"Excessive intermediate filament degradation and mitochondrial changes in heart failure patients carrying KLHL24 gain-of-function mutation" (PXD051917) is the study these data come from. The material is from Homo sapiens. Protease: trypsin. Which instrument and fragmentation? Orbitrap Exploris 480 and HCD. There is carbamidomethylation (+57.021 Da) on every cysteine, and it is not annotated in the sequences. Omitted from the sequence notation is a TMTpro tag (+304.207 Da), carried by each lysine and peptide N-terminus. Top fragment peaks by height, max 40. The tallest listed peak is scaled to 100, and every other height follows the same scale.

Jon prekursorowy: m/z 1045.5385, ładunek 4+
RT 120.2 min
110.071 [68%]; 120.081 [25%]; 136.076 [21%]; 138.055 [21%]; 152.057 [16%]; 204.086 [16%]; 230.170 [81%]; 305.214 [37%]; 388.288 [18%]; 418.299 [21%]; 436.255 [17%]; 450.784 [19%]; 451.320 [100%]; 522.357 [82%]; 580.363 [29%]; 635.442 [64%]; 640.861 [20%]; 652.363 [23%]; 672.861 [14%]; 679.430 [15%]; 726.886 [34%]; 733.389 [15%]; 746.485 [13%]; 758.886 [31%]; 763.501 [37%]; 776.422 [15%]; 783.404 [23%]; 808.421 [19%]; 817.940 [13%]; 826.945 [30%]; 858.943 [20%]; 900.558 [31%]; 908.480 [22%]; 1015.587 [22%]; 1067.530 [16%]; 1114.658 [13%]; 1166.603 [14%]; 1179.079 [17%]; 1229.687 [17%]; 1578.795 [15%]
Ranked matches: {"MM[Oxidation]VDKDGDVTVTNDGATILSMMDVDHQIAK": "90%", "M[Oxidation]MVDKDGDVTVTNDGATILSMMDVDHQIAK": "5%"}
Positional isomers that this scan does not fully resolve.
Mods: oxidation on M2 | Molecular formula: C158[13C]21H299N39[15N]6O59S4 | Monoisotopic mass: 4178.1189 Da | Error: +1.4 ppm | Protein match: T-complex protein 1 subunit epsilon (CCT5, P48643) | Measured neutral mass: 4178.125 Da | Residues the ladder does not order: M2-V3, D4-K5, G7-D8, T12-L19, S20-D23
Ions assigned under the best match:
immonium H	110.071
whole tag	305.214
b1	436.255
y5++	450.784
y1	451.320
y2	522.357
y3	635.442
b6++	672.861
b4-CH4SO	733.389
b8++	758.886
y4	763.501
b9++	808.421
b10++	858.943
y5	900.558
b11++	908.480
y6	1015.587
y7	1114.658
y27+++	1166.603
b17-H2O++	1179.079
b5	1229.687
y11	1578.795